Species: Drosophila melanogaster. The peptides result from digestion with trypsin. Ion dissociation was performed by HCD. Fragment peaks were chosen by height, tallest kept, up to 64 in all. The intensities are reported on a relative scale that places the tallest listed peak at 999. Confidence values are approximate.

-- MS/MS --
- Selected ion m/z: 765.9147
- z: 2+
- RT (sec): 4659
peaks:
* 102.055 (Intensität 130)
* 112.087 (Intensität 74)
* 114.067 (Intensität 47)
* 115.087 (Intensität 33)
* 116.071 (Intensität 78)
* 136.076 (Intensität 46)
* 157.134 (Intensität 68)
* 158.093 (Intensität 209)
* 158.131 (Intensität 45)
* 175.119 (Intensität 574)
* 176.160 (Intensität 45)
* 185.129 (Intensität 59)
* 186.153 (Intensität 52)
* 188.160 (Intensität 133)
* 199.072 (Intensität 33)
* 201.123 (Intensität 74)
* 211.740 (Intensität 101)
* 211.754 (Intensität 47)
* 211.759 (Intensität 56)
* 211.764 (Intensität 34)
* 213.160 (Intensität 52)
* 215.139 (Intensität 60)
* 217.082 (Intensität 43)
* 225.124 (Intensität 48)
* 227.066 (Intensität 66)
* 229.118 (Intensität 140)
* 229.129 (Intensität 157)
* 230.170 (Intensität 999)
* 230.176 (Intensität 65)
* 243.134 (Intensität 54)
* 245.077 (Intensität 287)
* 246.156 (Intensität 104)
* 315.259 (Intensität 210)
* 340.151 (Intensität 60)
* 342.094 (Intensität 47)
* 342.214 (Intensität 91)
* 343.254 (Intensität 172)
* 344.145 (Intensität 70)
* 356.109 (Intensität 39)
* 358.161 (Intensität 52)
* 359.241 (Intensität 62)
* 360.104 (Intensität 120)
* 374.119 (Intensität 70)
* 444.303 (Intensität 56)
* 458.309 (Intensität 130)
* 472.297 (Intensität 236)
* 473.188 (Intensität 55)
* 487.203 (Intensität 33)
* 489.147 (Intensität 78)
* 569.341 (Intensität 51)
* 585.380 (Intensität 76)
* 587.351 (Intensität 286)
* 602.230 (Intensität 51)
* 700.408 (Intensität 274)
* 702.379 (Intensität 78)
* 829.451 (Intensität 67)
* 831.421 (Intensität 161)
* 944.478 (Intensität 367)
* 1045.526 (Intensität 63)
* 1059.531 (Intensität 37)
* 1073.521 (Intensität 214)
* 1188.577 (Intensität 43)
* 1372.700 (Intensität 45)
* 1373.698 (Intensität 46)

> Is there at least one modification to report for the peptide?
Yes. To report: a TMT 6/10/11-plex tag on the N-terminus.

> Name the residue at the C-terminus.
R, that is, arginine.

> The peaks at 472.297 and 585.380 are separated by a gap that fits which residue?
Subtraction gives 113.083, which matches the residue mass of leucine or isoleucine (L/I) (113.084).

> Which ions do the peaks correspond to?
y1 175.119; y2 246.156; y3 359.241; y4 458.309; y5 587.351; y6 702.379; y7 831.421; y9 1059.531; y10 1188.577; b1 343.254; b2 472.297; b3 585.380; b4 700.408; b5 829.451; b6 944.478; b7 1073.521; y1-NH3 158.093; y2-NH3 229.129; y3-NH3 342.214; y5-H2O 569.341; a1 315.259; a2 444.303; a7 1045.526; internal LA-CO 157.134; internal LA 185.129; internal LD-CO 201.123; internal VL 213.160; internal EL-CO 215.139; internal DE-CO 217.082; internal EL-H2O 225.124; internal DE-H2O 227.066; internal LD 229.118; internal EL 243.134; internal DE 245.077; internal ELD-H2O 340.151; internal DED-H2O 342.094; internal DEV 344.145; internal EDE-H2O 356.109; internal ELD 358.161; internal DED 360.104; internal EDE 374.119; internal LDED 473.188; internal ELDE 487.203; internal DEDE 489.147; immonium E 102.055; immonium R-NH3 112.087; cleaved tag 230.170

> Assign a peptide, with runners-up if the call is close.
{"(tmt)-IELDEDEVLAR": "99%"}